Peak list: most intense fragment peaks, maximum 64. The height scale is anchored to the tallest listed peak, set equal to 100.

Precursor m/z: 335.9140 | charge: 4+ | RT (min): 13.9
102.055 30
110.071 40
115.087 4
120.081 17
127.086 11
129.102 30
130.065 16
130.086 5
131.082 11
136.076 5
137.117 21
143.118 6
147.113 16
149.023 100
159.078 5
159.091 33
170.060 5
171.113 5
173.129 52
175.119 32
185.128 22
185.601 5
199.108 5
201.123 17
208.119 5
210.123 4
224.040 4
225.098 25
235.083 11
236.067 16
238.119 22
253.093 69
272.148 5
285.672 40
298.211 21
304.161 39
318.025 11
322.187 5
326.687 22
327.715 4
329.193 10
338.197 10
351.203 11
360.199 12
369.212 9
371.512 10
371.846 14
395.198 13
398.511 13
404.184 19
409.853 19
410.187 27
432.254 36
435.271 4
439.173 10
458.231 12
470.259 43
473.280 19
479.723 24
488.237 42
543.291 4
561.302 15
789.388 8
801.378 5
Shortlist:
1. IDHWNNEKER (confident)
Elemental formula: C57H85N19O19
Theoretical neutral mass: 1339.6269 Da
Precursor mass error: -0.0 ppm
Backbone bonds with an ion: 8 of 9
Source protein: Tumor protein p63-regulated gene 1 protein (TPRG1, Q6ZUI0)
Taxon: Homo sapiens
Residues whose order the peaks leave open: none
Peak labels: 102.055 (imm. E); 110.071 (imm. H); 159.091 (imm. W); 175.119 (y1); 201.123 (a2); 208.119 (y3-NH3²⁺); 272.148 (y4-H2O²⁺); 304.161 (y2); 371.512 (y8³⁺); 371.846 (y8³⁺ isotope); 395.198 (y6²⁺); 409.853 (y9³⁺); 410.187 (y9³⁺ isotope); 432.254 (y3); 439.173 (DHW internal); 479.723 (y7-NH3²⁺); 488.237 (y7²⁺); 543.291 (y4-H2O); 561.302 (y4); 789.388 (y6)

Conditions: Species sampled: Homo sapiens. Protein digestion was performed with trypsin. Method used for fragmentation: HCD.